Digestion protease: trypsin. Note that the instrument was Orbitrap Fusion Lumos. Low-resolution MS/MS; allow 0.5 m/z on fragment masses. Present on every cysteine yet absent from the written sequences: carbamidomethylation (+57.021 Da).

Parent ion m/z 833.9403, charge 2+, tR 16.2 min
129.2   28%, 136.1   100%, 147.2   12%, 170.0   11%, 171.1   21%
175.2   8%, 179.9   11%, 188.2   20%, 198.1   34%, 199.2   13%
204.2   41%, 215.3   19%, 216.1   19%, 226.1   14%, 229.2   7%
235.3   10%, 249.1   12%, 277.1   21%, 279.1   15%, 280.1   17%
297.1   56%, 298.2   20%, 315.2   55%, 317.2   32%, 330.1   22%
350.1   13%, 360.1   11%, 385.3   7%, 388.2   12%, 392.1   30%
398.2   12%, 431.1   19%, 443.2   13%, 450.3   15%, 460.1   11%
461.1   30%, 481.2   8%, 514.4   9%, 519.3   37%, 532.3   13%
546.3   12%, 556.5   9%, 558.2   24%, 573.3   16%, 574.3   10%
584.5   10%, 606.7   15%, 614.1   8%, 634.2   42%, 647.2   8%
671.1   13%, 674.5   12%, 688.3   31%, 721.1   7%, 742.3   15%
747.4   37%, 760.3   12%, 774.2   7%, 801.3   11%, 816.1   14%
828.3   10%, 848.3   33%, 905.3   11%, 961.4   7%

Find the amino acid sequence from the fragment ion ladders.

The precursor sits at m/z 833.9403 with charge 2+, so the neutral mass is 1665.866 Da.

Here is the y series, read from the C-terminus and starting from water plus a proton (19.018):
y1 147.2: +128.2 = K/Q
y2 204.2: +57.0 = G
y3 317.2: +113.0 = L/I
y4 388.2: +71.0 = A
y5 519.3: +131.1 = M
y6 634.2: +114.9 = D
y7 747.4: +113.2 = L/I
y8 848.3: +100.9 = T
From: last y ion; to: whole peptide (MH+); difference: 818.6 = an open gap

b series, N-terminal end first, starting from the mass of a proton (1.007):
b2 216.1: +215.1 = possibly K/Q + S, or N + T
b3 315.2: +99.1 = V

Joining the ladders at b 315.2 and y 848.3: 504.4 = an open gap

So far the sequence reads [215.1]V[504.4]TLDMALG(K/Q), with masses in place of the unread parts. Any L could be I.

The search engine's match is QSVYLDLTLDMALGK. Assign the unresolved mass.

The gap of 215.1 is QS, calculated 215.091.
The gap of 504.4 is YLDL, calculated 504.258.
Calculated mass 1665.865 Da; observed 1665.866 Da.

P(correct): 0.99
Labelled peaks: 136.1 Imm-Y | 297.1 b3-H2O | 315.2 b3 | 634.2 y6 | 204.2 y2 | 747.4 y7 | 519.3 y5 | 198.1 b2-H2O | 848.3 y8 | 317.2 y3 | 688.3 b6-H2O | 461.1 b4-NH3 | 129.2 y1-H2O | 188.2 a2 | 216.1 b2 | 573.3 b5-H2O | 450.3 a4 | 388.2 y4 | 147.2 y1 | 481.2 y9(2+)